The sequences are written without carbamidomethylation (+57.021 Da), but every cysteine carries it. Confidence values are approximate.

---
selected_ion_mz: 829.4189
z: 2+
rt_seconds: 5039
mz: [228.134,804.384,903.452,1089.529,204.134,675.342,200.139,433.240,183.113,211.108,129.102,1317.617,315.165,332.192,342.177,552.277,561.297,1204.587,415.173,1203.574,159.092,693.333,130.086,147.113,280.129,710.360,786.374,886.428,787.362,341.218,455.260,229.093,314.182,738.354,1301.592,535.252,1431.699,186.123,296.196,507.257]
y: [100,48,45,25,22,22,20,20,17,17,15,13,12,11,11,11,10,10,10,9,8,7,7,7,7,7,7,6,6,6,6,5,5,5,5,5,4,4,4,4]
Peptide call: LNINNWVENQTQGK - very strong, 99%
Error: +0.8 ppm
Cleavages seen: 12 of 13
Precursor neutral mass: 1656.823 Da
Order not fixed by the main ion series: L1-N2
Fragment matches: 129.102 y1-H2O; 130.086 y1-NH3; 147.113 y1; 159.092 W immonium; 186.123 y2-H2O; 200.139 a2; 204.134 y2; 211.108 b2-NH3; 228.134 b2; 229.093 internal NN; 314.182 y3-H2O; 315.165 y3-NH3; 332.192 y3; 341.218 b3; 342.177 internal NIN; 415.173 internal NNW; 433.240 y4; 455.260 b4; 552.277 b5-NH3; 561.297 y5; 675.342 y6; 738.354 b6-NH3; 786.374 y7-H2O; 787.362 y7-NH3; 804.384 y7; 886.428 y8-NH3; 903.452 y8; 1089.529 y9; 1203.574 y10; 1204.587 y10 isotope; 1317.617 y11

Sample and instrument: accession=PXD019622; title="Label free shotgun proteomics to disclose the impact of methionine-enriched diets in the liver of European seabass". Origin (species): Dicentrarchus labrax. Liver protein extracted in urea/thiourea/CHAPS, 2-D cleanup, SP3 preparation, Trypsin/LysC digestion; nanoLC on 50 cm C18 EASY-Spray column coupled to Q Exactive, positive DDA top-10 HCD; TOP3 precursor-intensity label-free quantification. Proteins were cut into peptides with trypsin. The measurements were made on Q Exactive.